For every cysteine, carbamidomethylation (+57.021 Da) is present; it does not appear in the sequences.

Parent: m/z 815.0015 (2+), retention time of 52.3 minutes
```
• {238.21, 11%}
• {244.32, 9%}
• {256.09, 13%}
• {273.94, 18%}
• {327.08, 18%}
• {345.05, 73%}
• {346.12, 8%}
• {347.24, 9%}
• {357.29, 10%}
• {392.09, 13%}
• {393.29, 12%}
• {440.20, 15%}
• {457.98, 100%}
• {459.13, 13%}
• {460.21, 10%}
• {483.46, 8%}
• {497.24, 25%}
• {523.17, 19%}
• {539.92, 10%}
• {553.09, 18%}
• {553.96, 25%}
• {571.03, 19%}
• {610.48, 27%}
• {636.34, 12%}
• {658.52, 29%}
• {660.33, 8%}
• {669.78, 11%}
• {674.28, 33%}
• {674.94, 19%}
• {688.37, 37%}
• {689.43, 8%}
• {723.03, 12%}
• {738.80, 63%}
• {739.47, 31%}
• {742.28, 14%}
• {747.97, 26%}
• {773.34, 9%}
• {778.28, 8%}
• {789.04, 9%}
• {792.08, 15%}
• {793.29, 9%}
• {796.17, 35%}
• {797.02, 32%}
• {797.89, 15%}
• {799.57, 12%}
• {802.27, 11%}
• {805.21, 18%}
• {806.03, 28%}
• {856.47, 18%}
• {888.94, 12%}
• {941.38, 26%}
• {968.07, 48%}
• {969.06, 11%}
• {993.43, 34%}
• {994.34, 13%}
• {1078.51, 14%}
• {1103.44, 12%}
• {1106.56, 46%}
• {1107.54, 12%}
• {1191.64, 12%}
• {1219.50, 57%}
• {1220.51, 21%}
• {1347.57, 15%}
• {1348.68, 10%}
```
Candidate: ALEVIR[Label:13C(6)]PAHILQEK[Label:13C(6)] [very strong]
Intensity explained: 42%
Backbone bonds with an ion: 10 of 13
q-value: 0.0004
Species: Mus musculus
Fragment ions:
ion	m/z
y3-18	392.09
y4	523.17
y5	636.34
y11^2	658.52
a6	660.33
b12^2	674.28
b6	688.37
b6 M+1	689.43
y12^2	723.03
b13^2	738.80
y6	773.34
p-18^2	806.03
b8	856.47
y8	941.38
b9	993.43
b9 M+1	994.34
a10	1078.51
y9	1103.44
b10	1106.56
b10 M+1	1107.54
a11	1191.64
b11	1219.50
b11 M+1	1220.51
b12	1347.57
b12 M+1	1348.68

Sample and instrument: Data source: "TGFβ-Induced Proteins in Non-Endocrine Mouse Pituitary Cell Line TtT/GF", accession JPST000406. Species of origin: Mus musculus. Experimental condition: strain: TtT/GF; material: cultured cells; silac mix: vehicle (light) and SB431542 TGFβ receptor I inhibitor (heavy); fraction: fraction 15. Proteolytic enzyme: trypsin. The experiment used LTQ Orbitrap as its mass spectrometer. Fragment m/z values are accurate only to about 0.5.